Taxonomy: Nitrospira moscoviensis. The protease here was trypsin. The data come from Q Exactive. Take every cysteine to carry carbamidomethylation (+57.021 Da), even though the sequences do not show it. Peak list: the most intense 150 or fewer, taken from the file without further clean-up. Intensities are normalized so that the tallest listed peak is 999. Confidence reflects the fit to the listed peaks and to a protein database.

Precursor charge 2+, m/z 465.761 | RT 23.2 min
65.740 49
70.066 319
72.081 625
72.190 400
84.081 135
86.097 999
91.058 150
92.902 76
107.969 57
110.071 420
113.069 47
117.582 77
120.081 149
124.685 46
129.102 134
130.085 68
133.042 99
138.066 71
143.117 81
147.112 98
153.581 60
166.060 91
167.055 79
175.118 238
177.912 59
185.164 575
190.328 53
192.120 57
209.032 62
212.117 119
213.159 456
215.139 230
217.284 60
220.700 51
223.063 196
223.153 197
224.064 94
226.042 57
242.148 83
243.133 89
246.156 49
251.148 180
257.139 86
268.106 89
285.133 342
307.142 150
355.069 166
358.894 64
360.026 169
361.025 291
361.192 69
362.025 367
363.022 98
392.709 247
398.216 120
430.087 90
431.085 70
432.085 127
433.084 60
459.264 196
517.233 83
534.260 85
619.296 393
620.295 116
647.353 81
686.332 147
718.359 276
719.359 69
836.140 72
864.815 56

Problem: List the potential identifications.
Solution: VLVCGGVAR - secure

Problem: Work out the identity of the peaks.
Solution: 175.12 y_1, 246.16 y_2, 459.26 y_5, 619.30 y_6, 718.36 y_7, 213.16 b_2, 185.16 a_2, 72.08 V immonium, 86.10 L/I immonium, 133.04 C(cam) immonium, 620.30 y_6 M+1, 719.36 y_7 M+1